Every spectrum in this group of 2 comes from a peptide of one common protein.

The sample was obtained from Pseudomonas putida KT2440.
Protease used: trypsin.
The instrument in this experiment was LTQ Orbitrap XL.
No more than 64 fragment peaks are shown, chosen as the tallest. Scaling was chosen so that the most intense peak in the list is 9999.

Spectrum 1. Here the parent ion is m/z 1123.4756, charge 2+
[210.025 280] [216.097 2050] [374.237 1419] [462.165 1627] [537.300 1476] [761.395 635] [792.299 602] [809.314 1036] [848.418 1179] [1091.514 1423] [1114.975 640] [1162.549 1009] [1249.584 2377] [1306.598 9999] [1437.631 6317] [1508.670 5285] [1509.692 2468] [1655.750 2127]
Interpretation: TNMDEFAMGSANESSHYGAVK (99%)
Peak annotations:
* 374.237 = y4
* 537.300 = y5
* 761.395 = y7
* 848.418 = y8
* 1091.514 = y10
* 1162.549 = y11
* 1249.584 = y12
* 1306.598 = y13
* 1437.631 = y14
* 1508.670 = y15
* 1655.750 = y16
* 216.097 = b2
* 462.165 = b4
* 809.314 = b7
* 792.299 = b7-NH3
* 1114.975 = parent-NH3^2

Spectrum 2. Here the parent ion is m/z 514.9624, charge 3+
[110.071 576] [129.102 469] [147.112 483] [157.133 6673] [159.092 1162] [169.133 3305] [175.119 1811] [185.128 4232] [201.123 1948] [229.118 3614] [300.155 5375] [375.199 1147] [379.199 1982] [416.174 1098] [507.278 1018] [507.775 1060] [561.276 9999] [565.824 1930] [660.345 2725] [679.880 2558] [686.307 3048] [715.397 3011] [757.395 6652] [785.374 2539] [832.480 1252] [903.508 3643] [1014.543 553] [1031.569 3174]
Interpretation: IADLVQASVKELEK (99%)
Peak annotations:
* 147.112 = y1
* 832.480 = y7
* 903.508 = y8
* 1031.569 = y9
* 565.824 = y10^2
* 679.880 = y12^2
* 715.397 = y13^2
* 185.128 = b2
* 300.155 = b3
* 129.102 = y1-H2O
* 1014.543 = y9-NH3
* 507.278 = y9-H2O^2
* 507.775 = y9-NH3^2
* 157.133 = a2
* 201.123 = internal-DL-CO
* 229.118 = internal-DL

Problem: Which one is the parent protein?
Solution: Glutamyl-tRNA(Gln) amidotransferase subunit A (gatA, Q88PB9).

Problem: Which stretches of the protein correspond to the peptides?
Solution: TNMDEFAMGSANESSHYGAVK (119-139), IADLVQASVKELEK (273-286).

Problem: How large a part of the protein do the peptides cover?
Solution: Coverage by residue: 35 of 483 (7%).